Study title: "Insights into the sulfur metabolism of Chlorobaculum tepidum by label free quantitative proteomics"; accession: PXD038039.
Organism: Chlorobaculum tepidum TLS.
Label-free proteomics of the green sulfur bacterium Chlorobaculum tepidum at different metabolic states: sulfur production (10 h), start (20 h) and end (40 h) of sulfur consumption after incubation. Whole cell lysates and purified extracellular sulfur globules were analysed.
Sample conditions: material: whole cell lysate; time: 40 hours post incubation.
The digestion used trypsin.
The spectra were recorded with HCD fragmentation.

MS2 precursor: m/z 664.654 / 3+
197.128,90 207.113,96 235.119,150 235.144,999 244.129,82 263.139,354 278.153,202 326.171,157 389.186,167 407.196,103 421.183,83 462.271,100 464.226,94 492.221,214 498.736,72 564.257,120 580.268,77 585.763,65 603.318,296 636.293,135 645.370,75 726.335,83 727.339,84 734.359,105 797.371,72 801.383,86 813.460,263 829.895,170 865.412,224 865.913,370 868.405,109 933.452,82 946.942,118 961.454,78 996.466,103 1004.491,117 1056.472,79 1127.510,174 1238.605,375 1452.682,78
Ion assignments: y2+ +MK 278.153 | y3+ +E 407.196 | y5+ +PV 603.318 | y6+ +M 734.359 | y8+ +AQ 933.452 | y9+ +A 1004.491 | y11+ +PH 1238.605 | y14++ +PEH 801.383 | y15++ +G 829.895 | y16++ +A 865.412 | y17++ +Y 946.942 | b2+ +VY 263.139 | y3-H2O+ 389.186 | a2+ 235.144 | PV internal 197.128 | HP internal 235.119 | PVE internal 326.171 | GPEH internal 421.183 | PHAAQM internal 636.293 | y16++ isotope 865.913
Proposed sequence: VYAGPEHPHAAQMPVEMK
Probability correct: 0.99
Mods: none; Elemental formula: C88H134N24O25S2; Bond coverage: 11 of 17; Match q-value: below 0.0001; Protein's organism: Chlorobaculum tepidum; Observed mass: 1990.940 Da; Order not fixed by the main ion series: P5-H7, P8-H9, A11-Q12, P14-V15, M17-K18